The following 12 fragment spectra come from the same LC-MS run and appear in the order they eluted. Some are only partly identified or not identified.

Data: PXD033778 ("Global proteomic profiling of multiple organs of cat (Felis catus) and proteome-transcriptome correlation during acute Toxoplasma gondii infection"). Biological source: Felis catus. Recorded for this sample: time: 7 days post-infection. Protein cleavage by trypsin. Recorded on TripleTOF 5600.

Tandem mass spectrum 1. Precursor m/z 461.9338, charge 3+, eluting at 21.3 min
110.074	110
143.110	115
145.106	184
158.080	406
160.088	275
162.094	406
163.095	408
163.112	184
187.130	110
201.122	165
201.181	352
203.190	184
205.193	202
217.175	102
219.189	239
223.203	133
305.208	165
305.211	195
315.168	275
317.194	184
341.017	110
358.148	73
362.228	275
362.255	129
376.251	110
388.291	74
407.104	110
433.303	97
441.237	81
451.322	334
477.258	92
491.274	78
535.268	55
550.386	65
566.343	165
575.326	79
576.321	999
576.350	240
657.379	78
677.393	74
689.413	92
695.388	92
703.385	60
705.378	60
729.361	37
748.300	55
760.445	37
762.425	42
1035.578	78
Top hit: [iTRAQ8plex]-GVDIEDK[iTRAQ8plex]
ID confidence: moderate, 70%
Not ruled out: n/a
Measured neutral mass: 1382.780 Da
Peaks accounted for:
110.074	110	?
143.110	115	?
145.106	184	?
158.080	406	?
160.088	275	?
162.094	406	?
163.095	408	?
163.112	184	?
187.130	110	?
201.122	165	?
201.181	352	?
203.190	184	?
205.193	202	?
217.175	102	?
219.189	239	?
223.203	133	?
305.208	165	?
305.211	195	cleaved tag
315.168	275	?
317.194	184	?
341.017	110	?
358.148	73	?
362.228	275	b1
362.255	129	?
376.251	110	?
388.291	74	?
407.104	110	?
433.303	97	a2
441.237	81	?
451.322	334	y1
477.258	92	?
491.274	78	?
535.268	55	?
550.386	65	?
566.343	165	y2
575.326	79	?
576.321	999	b3
576.350	240	?
657.379	78	?
677.393	74	?
689.413	92	b4
695.388	92	y3
703.385	60	?
705.378	60	?
729.361	37	?
748.300	55	?
760.445	37	?
762.425	42	?
1035.578	78	?

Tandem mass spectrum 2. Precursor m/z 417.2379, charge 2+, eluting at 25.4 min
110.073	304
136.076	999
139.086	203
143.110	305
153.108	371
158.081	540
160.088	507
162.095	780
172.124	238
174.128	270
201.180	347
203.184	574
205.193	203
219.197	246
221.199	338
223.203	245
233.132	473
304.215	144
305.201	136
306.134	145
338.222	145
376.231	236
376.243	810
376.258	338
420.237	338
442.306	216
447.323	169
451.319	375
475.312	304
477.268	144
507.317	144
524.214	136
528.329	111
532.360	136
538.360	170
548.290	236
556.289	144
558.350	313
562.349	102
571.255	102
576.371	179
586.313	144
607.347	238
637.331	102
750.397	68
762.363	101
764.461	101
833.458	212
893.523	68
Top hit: no peptide assigned
Measured neutral mass: 832.461 Da

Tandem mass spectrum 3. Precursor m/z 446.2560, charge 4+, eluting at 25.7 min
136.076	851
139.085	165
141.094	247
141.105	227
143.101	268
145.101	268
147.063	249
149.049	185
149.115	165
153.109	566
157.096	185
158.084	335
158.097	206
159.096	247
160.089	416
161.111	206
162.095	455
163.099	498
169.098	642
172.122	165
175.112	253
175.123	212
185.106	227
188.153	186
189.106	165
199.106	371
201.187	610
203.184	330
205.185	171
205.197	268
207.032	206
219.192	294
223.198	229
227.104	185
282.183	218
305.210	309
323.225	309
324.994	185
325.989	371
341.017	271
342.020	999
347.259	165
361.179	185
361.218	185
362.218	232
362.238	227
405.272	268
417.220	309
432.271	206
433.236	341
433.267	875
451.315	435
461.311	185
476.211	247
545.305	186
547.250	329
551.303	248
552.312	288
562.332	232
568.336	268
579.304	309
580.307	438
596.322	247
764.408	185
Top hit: not identified
Measured neutral mass: 1780.995 Da

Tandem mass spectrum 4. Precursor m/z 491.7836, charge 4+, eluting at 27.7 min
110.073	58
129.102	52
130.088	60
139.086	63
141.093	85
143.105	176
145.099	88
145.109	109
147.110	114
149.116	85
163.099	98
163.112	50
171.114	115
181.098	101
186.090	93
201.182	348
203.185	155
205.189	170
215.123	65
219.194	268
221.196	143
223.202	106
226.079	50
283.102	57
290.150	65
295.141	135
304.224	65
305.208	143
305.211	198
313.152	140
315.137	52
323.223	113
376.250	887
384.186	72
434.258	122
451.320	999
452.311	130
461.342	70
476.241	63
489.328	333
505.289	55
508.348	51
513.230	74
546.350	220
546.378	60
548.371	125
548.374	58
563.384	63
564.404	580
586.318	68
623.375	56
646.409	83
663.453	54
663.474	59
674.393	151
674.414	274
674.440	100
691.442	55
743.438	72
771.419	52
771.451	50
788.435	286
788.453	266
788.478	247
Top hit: unidentified
Measured neutral mass: 1963.105 Da

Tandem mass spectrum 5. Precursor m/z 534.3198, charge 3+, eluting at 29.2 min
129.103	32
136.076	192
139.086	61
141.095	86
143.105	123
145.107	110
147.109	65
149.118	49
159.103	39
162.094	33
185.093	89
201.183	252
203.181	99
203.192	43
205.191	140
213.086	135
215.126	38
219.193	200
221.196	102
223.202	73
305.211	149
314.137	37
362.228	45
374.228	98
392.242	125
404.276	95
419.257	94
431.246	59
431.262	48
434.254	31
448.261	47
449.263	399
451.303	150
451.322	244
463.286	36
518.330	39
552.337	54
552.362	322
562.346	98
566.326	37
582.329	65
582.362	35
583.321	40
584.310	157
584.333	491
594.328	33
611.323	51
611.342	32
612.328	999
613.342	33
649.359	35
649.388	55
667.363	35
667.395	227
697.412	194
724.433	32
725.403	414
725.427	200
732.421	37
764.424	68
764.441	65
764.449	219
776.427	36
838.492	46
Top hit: unidentified
Measured neutral mass: 1599.938 Da

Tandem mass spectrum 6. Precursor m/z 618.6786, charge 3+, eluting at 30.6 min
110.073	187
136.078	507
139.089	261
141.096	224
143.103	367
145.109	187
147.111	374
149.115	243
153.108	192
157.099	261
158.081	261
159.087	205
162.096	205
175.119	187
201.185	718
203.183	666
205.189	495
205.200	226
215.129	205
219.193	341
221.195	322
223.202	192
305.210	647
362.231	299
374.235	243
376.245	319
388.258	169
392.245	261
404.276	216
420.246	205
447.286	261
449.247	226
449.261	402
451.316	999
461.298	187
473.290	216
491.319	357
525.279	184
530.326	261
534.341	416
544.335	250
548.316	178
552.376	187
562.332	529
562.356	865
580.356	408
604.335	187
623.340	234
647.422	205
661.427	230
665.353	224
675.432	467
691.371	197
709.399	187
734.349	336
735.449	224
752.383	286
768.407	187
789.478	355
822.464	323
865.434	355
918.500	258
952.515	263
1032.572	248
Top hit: [iTRAQ8plex]-GSLLNENLEEK[iTRAQ8plex]
ID confidence: very high, 99%
Not ruled out: n/a
Intensity explained: 27%
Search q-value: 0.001
Measured neutral mass: 1853.014 Da
Peaks accounted for:
110.073	187	?
136.078	507	?
139.089	261	?
141.096	224	?
143.103	367	?
145.109	187	?
147.111	374	?
149.115	243	?
153.108	192	?
157.099	261	?
158.081	261	?
159.087	205	?
162.096	205	?
175.119	187	?
201.185	718	?
203.183	666	?
205.189	495	?
205.200	226	?
215.129	205	?
219.193	341	?
221.195	322	?
223.202	192	?
305.210	647	cleaved tag
362.231	299	b1
374.235	243	?
376.245	319	?
388.258	169	?
392.245	261	?
404.276	216	?
420.246	205	?
447.286	261	?
449.247	226	?
449.261	402	b2
451.316	999	y1
461.298	187	?
473.290	216	?
491.319	357	?
525.279	184	?
530.326	261	?
534.341	416	?
544.335	250	b3-18
548.316	178	?
552.376	187	?
562.332	529	?
562.356	865	b3
580.356	408	y2
604.335	187	?
623.340	234	?
647.422	205	?
661.427	230	?
665.353	224	?
675.432	467	b4
691.371	197	?
709.399	187	y3
734.349	336	?
735.449	224	?
752.383	286	?
768.407	187	?
789.478	355	b5
822.464	323	?
865.434	355	?
918.500	258	b6
952.515	263	?
1032.572	248	b7

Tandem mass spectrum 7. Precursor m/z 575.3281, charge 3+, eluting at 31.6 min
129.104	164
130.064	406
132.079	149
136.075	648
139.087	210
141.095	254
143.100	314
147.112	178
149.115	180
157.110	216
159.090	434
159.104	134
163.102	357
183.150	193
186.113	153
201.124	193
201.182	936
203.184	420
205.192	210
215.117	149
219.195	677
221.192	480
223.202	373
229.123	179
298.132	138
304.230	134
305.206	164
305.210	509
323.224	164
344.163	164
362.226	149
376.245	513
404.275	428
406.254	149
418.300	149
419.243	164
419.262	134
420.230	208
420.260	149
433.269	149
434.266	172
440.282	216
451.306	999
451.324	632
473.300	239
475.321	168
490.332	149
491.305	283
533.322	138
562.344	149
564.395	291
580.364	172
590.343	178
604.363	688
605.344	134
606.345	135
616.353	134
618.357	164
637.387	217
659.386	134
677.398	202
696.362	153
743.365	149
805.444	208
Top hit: [iTRAQ8plex]-VSWQEPLEK[iTRAQ8plex]
ID confidence: moderate, 70%
Not ruled out: n/a
Measured neutral mass: 1722.962 Da
Peaks accounted for:
129.104	164	?
130.064	406	?
132.079	149	?
136.075	648	?
139.087	210	?
141.095	254	?
143.100	314	?
147.112	178	?
149.115	180	?
157.110	216	?
159.090	434	Imm-W
159.104	134	?
163.102	357	?
183.150	193	?
186.113	153	?
201.124	193	?
201.182	936	?
203.184	420	?
205.192	210	?
215.117	149	?
219.195	677	?
221.192	480	?
223.202	373	?
229.123	179	?
298.132	138	?
304.230	134	?
305.206	164	?
305.210	509	cleaved tag
323.224	164	?
344.163	164	?
362.226	149	?
376.245	513	?
404.275	428	b1
406.254	149	?
418.300	149	?
419.243	164	?
419.262	134	?
420.230	208	?
420.260	149	?
433.269	149	?
434.266	172	?
440.282	216	?
451.306	999	?
451.324	632	y1
473.300	239	b2-18
475.321	168	?
490.332	149	?
491.305	283	b2
533.322	138	?
562.344	149	y2-18
564.395	291	?
580.364	172	y2
590.343	178	?
604.363	688	?
605.344	134	?
606.345	135	?
616.353	134	?
618.357	164	?
637.387	217	?
659.386	134	b3-18
677.398	202	b3
696.362	153	?
743.365	149	?
805.444	208	b4

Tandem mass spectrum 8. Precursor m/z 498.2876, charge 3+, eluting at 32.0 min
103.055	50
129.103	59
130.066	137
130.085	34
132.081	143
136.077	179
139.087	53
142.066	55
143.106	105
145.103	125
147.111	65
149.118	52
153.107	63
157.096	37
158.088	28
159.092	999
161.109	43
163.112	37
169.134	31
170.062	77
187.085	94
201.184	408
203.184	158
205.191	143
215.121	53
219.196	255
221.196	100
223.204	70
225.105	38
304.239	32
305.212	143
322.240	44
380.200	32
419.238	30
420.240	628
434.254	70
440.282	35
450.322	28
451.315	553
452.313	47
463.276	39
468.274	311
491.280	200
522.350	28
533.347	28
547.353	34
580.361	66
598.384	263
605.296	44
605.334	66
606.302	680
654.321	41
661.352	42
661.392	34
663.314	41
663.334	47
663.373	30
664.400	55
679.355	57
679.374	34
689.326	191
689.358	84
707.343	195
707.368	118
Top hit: not identified
Measured neutral mass: 1491.841 Da

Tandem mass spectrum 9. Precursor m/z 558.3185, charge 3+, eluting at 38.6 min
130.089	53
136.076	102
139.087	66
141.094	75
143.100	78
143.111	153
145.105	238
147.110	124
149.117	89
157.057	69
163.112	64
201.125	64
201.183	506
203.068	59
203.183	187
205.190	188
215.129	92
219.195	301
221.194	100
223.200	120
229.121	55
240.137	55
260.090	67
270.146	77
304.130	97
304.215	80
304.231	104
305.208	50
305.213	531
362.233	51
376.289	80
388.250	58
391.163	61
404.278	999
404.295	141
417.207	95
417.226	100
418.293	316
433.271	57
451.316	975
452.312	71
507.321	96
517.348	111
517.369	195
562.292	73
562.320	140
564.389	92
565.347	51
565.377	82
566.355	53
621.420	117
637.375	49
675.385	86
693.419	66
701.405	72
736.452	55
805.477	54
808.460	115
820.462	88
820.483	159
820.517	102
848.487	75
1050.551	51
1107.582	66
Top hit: [iTRAQ8plex]-IFQDLDADK[iTRAQ8plex]
ID confidence: low, 60%
Not ruled out: n/a
Measured neutral mass: 1671.934 Da
Peaks accounted for:
130.089	53	?
136.076	102	?
139.087	66	?
141.094	75	?
143.100	78	?
143.111	153	?
145.105	238	?
147.110	124	?
149.117	89	?
157.057	69	?
163.112	64	?
201.125	64	?
201.183	506	?
203.068	59	?
203.183	187	?
205.190	188	?
215.129	92	?
219.195	301	?
221.194	100	?
223.200	120	?
229.121	55	?
240.137	55	?
260.090	67	?
270.146	77	?
304.130	97	?
304.215	80	?
304.231	104	?
305.208	50	cleaved tag
305.213	531	?
362.233	51	?
376.289	80	?
388.250	58	?
391.163	61	?
404.278	999	?
404.295	141	?
417.207	95	?
417.226	100	?
418.293	316	b1
433.271	57	?
451.316	975	y1
452.312	71	?
507.321	96	?
517.348	111	?
517.369	195	?
562.292	73	?
562.320	140	?
564.389	92	?
565.347	51	?
565.377	82	?
566.355	53	y2
621.420	117	?
637.375	49	y3
675.385	86	?
693.419	66	b3
701.405	72	?
736.452	55	?
805.477	54	?
808.460	115	b4
820.462	88	?
820.483	159	?
820.517	102	?
848.487	75	?
1050.551	51	?
1107.582	66	b7

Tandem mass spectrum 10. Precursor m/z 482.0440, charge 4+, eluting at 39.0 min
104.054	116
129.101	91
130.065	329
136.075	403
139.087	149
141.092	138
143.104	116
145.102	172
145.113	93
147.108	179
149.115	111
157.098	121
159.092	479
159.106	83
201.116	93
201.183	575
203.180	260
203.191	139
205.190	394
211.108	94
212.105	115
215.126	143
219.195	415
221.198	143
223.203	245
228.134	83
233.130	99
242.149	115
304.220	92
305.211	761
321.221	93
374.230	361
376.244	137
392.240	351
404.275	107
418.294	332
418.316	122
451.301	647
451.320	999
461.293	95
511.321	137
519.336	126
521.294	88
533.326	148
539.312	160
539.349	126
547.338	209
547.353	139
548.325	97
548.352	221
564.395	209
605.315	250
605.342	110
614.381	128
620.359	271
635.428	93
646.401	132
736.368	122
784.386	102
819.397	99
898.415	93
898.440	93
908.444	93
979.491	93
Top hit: [iTRAQ8plex]-ESILISNGSRIK[iTRAQ8plex]
ID confidence: moderate, 65%
Not ruled out: [iTRAQ8plex]-LDSISGSLQRIK[iTRAQ8plex] - very low, 15%
The fragments do not clearly separate these candidates.
Measured neutral mass: 1924.147 Da
Peaks accounted for (best match):
104.054	116	?
129.101	91	?
130.065	329	?
136.075	403	?
139.087	149	?
141.092	138	?
143.104	116	?
145.102	172	?
145.113	93	?
147.108	179	?
149.115	111	?
157.098	121	?
159.092	479	?
159.106	83	?
201.116	93	?
201.183	575	?
203.180	260	?
203.191	139	?
205.190	394	?
211.108	94	?
212.105	115	?
215.126	143	?
219.195	415	?
221.198	143	?
223.203	245	?
228.134	83	?
233.130	99	?
242.149	115	?
304.220	92	?
305.211	761	?
321.221	93	?
374.230	361	?
376.244	137	?
392.240	351	?
404.275	107	y4(2+)
418.294	332	?
418.316	122	?
451.301	647	?
451.320	999	y1
461.293	95	?
511.321	137	?
519.336	126	?
521.294	88	b2
533.326	148	y7(2+)
539.312	160	?
539.349	126	?
547.338	209	?
547.353	139	?
548.325	97	?
548.352	221	?
564.395	209	y2
605.315	250	?
605.342	110	?
614.381	128	?
620.359	271	?
635.428	93	?
646.401	132	y9(2+)
736.368	122	?
784.386	102	?
819.397	99	?
898.415	93	?
898.440	93	?
908.444	93	?
979.491	93	?

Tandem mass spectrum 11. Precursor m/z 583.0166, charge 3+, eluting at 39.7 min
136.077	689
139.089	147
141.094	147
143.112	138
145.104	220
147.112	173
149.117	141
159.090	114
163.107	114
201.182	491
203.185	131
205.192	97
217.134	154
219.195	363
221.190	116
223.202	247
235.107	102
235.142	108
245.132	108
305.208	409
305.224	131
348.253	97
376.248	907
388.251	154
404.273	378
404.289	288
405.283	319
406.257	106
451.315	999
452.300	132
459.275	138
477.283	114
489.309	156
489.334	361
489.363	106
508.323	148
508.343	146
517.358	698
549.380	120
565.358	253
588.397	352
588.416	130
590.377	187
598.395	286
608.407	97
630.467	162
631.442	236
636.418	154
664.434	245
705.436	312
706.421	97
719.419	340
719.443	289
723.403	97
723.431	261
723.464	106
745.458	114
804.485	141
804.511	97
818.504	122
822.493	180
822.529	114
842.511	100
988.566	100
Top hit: [iTRAQ8plex]-ATLEVSPFFK[iTRAQ8plex]
ID confidence: high, 85%
Not ruled out: n/a
Intensity explained: 22%
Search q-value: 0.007
Measured neutral mass: 1746.028 Da
Peaks accounted for:
136.077	689	?
139.089	147	?
141.094	147	?
143.112	138	?
145.104	220	?
147.112	173	?
149.117	141	?
159.090	114	?
163.107	114	?
201.182	491	?
203.185	131	?
205.192	97	?
217.134	154	?
219.195	363	?
221.190	116	?
223.202	247	?
235.107	102	?
235.142	108	?
245.132	108	?
305.208	409	?
305.224	131	?
348.253	97	a1
376.248	907	b1
388.251	154	?
404.273	378	?
404.289	288	?
405.283	319	?
406.257	106	?
451.315	999	y1
452.300	132	?
459.275	138	?
477.283	114	?
489.309	156	?
489.334	361	?
489.363	106	?
508.323	148	?
508.343	146	?
517.358	698	?
549.380	120	?
565.358	253	?
588.397	352	?
588.416	130	?
590.377	187	b3
598.395	286	y2
608.407	97	?
630.467	162	?
631.442	236	?
636.418	154	?
664.434	245	?
705.436	312	?
706.421	97	?
719.419	340	b4
719.443	289	?
723.403	97	?
723.431	261	?
723.464	106	?
745.458	114	y3
804.485	141	?
804.511	97	?
818.504	122	b5
822.493	180	?
822.529	114	?
842.511	100	y4
988.566	100	?

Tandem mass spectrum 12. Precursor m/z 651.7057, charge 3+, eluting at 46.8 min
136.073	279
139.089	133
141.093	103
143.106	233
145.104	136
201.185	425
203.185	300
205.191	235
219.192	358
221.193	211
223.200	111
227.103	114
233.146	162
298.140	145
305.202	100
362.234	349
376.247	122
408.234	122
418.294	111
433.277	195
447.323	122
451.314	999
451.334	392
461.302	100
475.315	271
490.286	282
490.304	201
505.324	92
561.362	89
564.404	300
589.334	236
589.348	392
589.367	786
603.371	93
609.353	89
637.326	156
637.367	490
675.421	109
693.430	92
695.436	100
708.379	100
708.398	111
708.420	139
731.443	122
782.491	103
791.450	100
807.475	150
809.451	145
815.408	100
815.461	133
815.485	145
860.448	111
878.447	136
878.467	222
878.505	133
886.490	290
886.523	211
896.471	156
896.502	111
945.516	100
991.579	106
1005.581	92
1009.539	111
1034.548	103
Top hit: [iTRAQ8plex]-GINPEAFLNEIK[iTRAQ8plex]
ID confidence: high, 90%
Not ruled out: n/a
Intensity explained: 30%
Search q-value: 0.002
Measured neutral mass: 1952.095 Da
Peaks accounted for:
136.073	279	?
139.089	133	?
141.093	103	?
143.106	233	?
145.104	136	?
201.185	425	?
203.185	300	?
205.191	235	?
219.192	358	?
221.193	211	?
223.200	111	?
227.103	114	?
233.146	162	?
298.140	145	PEA internal
305.202	100	?
362.234	349	b1
376.247	122	?
408.234	122	?
418.294	111	?
433.277	195	?
447.323	122	a2
451.314	999	y1
451.334	392	?
461.302	100	?
475.315	271	b2
490.286	282	?
490.304	201	?
505.324	92	?
561.362	89	a3
564.404	300	y2
589.334	236	?
589.348	392	?
589.367	786	b3
603.371	93	?
609.353	89	?
637.326	156	?
637.367	490	?
675.421	109	y3-18
693.430	92	?
695.436	100	?
708.379	100	?
708.398	111	?
708.420	139	?
731.443	122	?
782.491	103	?
791.450	100	?
807.475	150	y4
809.451	145	?
815.408	100	?
815.461	133	b5
815.485	145	?
860.448	111	?
878.447	136	?
878.467	222	?
878.505	133	?
886.490	290	b6
886.523	211	?
896.471	156	?
896.502	111	?
945.516	100	?
991.579	106	?
1005.581	92	?
1009.539	111	?
1034.548	103	?